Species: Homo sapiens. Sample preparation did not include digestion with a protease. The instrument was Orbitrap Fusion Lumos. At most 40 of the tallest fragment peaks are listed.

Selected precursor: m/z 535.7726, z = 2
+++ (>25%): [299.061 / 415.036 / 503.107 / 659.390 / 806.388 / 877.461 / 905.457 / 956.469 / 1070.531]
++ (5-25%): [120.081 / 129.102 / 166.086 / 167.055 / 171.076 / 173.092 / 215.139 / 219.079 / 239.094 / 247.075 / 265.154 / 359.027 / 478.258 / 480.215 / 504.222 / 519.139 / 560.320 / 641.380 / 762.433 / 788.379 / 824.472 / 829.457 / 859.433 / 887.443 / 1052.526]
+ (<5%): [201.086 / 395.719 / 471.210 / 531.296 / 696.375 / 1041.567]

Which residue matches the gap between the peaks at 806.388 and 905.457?
Between the peaks lies a gap of 99.069, matching valine (V), for which the residue mass is 99.068.

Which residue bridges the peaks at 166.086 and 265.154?
Measured gap 99.068 versus residue mass 99.068: a match to valine (V).

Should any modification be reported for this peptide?
No, none to report.

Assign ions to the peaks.
120.081 immonium F | 166.086 y_1 | 219.079 a_2 | 247.075 b_2 | 265.154 y_2 | 478.258 y_8++ | 696.375 y_6 | 788.379 b_7-H2O | 806.388 b_7 | 824.472 y_7 | 877.461 a_8 | 887.443 b_8-H2O | 905.457 b_8 | 1070.531 precursor

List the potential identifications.
DMKKMTAVF [99%]